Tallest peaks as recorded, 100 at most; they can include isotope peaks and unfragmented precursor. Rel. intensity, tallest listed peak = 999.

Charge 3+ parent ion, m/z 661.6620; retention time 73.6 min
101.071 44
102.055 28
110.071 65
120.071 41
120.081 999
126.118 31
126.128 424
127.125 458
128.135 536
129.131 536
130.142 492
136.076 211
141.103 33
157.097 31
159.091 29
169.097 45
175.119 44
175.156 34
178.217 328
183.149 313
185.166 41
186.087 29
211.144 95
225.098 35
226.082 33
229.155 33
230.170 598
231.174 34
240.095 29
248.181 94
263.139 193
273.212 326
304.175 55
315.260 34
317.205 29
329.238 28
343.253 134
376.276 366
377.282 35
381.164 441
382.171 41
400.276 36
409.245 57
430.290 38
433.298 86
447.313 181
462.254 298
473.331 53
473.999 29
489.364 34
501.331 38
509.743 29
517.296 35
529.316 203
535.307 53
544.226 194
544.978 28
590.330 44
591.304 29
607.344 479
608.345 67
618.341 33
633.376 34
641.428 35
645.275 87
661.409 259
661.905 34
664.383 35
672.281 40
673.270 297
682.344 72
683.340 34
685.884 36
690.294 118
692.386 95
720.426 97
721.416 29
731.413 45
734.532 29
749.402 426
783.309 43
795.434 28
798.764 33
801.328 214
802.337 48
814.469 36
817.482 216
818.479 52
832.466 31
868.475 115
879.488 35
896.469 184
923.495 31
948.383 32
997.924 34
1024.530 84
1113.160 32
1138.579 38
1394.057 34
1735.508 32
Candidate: [TMT6plex]-C[Trioxidation]YEQFFAPIC[Carbamidomethyl]AK[TMT6plex] - 90%
Modified residues: a TMT 6/10/11-plex tag on the N-terminus, trioxidation on C1, carbamidomethylation on C10 and a TMT 6/10/11-plex tag on K12 | Molecular formula: C84[13C]8H137N17[15N]2O25S2 | Calculated monoisotopic mass: 1981.9684 Da | Matched intensity: 62% | Bonds covered: 9 of 11 | From protein: LIM domain-binding protein 3 (Ldb3, Q9JKS4) | Species: Mus musculus | Measured neutral mass: 1981.964 Da
Assignments: 376.276: y1, 447.313: y2, 607.344: y3, 304.175: y3²⁺, 720.426: y4, 817.482: y5, 409.245: y5²⁺, 381.164: b1, 544.226: b2, 673.270: b3, 801.328: b4, 430.290: y2-NH3, 645.275: a3, 141.103: internal AP-CO, 169.097: internal AP, 183.149: internal PI-CO, 211.144: internal PI, 101.071: imm(Q), 102.055: imm(E), 120.081: imm(F), 136.076: imm(Y), 230.170: tag ion, 126.118: reporter ion, 126.128: reporter ion, 127.125: reporter ion, 128.135: reporter ion, 129.131: reporter ion, 130.142: reporter ion, 231.174: tag ion 13C, 377.282: y1 13C, 382.171: b1 13C, 608.345: y3 13C, 802.337: b4 13C, 818.479: y5 13C

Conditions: Sample organism: Mus musculus. The study asks what unique and redundant roles obscurin and its homolog Obsl1 play in skeletal muscle, using obscurin knockout, muscle-specific Obsl1 knockout and double knockout mice. Tibialis anterior and soleus muscle proteomes were compared between control and knockout genotypes using isobaric labelling with all genotypes multiplexed in one set per muscle. Experimental condition: run type: fraction series; material: soleus muscle. The proteins had been digested by trypsin. MS2 spectra: HCD, acquired on LTQ Orbitrap Elite.